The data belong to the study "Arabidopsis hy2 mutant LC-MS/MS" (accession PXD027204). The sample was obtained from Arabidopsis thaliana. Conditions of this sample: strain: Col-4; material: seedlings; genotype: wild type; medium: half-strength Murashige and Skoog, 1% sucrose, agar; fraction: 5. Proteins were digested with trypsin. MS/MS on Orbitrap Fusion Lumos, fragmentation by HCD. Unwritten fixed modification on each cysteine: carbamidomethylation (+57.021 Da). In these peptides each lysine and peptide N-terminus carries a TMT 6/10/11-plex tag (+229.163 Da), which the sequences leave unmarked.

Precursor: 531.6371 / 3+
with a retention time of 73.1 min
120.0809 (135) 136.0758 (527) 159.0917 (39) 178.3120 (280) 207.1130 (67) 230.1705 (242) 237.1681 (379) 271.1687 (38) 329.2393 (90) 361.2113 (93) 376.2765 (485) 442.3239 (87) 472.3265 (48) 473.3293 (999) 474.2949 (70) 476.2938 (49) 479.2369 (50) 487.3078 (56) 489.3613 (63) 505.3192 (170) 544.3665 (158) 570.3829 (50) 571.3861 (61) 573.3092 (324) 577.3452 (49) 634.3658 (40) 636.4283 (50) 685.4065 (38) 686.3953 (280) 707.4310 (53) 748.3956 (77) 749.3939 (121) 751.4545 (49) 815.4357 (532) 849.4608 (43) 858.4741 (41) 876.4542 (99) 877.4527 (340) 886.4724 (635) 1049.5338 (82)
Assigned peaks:
376.2765  y1 +K
473.3293  y2 +P
237.1681  y2(2+)
544.3665  y3 +A
707.4310  y4 +Y
329.2393  b1 +V
573.3092  b3 +ED
686.3953  b4 +I
815.4357  b5 +E
886.4724  b6 +A
1049.5338  b7 +Y
858.4741  a6
136.0758  Imm-Y
230.1705  tag ion
First choice: VEDIEAYAPK (secure, 99%)
Elemental formula: C67[13C]8H119N13[15N]2O22
Precursor error: +2.0 ppm
Matched intensity: 68%
Measured neutral mass: 1591.889 Da
Residues whose order the peaks leave open: E2-D3